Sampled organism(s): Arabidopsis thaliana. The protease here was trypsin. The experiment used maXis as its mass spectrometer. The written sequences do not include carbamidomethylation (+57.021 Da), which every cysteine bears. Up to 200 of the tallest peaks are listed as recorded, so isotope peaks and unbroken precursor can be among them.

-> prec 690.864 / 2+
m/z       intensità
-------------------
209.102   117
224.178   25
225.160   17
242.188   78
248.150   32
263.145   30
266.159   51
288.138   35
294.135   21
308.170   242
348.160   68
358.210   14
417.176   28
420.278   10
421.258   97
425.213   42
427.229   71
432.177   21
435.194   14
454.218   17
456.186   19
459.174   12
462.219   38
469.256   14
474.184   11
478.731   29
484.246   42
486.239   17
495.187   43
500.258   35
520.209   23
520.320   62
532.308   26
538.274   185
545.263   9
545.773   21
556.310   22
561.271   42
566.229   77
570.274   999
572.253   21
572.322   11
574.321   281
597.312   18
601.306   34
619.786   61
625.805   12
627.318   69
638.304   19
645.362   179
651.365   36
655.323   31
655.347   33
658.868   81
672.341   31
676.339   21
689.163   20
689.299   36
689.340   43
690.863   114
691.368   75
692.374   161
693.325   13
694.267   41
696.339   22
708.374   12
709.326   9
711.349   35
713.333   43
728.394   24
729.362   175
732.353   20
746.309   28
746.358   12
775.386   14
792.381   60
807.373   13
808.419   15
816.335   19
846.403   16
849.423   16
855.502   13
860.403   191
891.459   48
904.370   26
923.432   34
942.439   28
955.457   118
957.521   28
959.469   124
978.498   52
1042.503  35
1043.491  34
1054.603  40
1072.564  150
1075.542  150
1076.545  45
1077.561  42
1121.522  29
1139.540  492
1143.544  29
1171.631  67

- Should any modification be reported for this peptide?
  Yes, namely oxidation on M6.

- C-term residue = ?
  Lysine, written K.

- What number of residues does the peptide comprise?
  Length: 13 residues.

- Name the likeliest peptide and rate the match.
  KIPSYM[Oxidation]APTASAK, near certain

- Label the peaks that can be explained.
  b2-H2O 224.178, b2-NH3 225.160, b2 242.188, y4-H2O 358.210, y11-CH4SO 2+ 538.274, y6-H2O 556.310, y11-H2O 2+ 561.271, internal PSYM[Oxidation]A 566.229, y11 2+ 570.274, y6 574.321, y7 645.362, prec-CH4SO 2+ 658.868, prec 2+ 690.863, prec 2+ iso1 691.368, y8-CH4SO 728.394, y8 792.381, y9-CH4SO 891.459, y9 955.457, y10-CH4SO 978.498, y10 1042.503, y11-CH4SO 1075.542, y11-CH4SO iso1 1076.545, y11-H2O 1121.522, y11 1139.540

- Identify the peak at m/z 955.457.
  That's y9 at m/z 955.457, in other words the last 9 residues (YMAPTASAK), charge 1+.